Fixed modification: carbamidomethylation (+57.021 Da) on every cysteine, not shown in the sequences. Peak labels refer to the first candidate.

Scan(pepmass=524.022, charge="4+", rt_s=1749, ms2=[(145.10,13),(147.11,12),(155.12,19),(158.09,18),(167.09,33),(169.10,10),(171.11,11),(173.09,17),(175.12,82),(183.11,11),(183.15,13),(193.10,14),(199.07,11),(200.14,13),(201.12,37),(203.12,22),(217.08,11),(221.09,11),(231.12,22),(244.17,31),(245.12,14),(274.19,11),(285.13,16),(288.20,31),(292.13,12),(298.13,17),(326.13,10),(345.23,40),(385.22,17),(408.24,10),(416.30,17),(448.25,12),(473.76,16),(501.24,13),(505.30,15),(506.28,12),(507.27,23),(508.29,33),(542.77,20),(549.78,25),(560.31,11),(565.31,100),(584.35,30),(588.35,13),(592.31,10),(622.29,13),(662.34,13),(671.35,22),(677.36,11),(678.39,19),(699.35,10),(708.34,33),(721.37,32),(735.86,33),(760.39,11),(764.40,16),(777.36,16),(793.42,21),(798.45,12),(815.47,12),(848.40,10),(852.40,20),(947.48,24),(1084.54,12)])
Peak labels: 175.12 is y1 +R; 274.19 is y2 +V; 345.23 is y3 +A; 508.29 is y4 +Y; 565.31 is y5 +G; 678.39 is y6 +L; 793.42 is y7 +D; 385.22 is b3 +LRD; 584.35 is b5 +AK; 549.78 is b11 2+; 708.34 is b14 2+ +TTD; 158.09 is y1-NH3; 292.13 is internal GYA
Assignment: LRDAKPAGSSDTTDLGYAVR
Confidence in the match: very high
Also possible: -
Modified residues: none
Elemental formula: C88H145N27O32
Matched intensity: 34%
Bonds covered: 10 of 19
Protein: TldD/PmbA family protein (OGH68_07895, A0ABY6I3C1)
Stretches of unproven order: L1-D3, A4-K5, P6-D11

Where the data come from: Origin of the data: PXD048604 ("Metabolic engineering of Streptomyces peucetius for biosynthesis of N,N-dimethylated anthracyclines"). The origin of the sample is Streptomyces peucetius subsp. caesius. Proteins were subjected to digestion with trypsin. Spectra were recorded on Q Exactive HF using HCD fragmentation.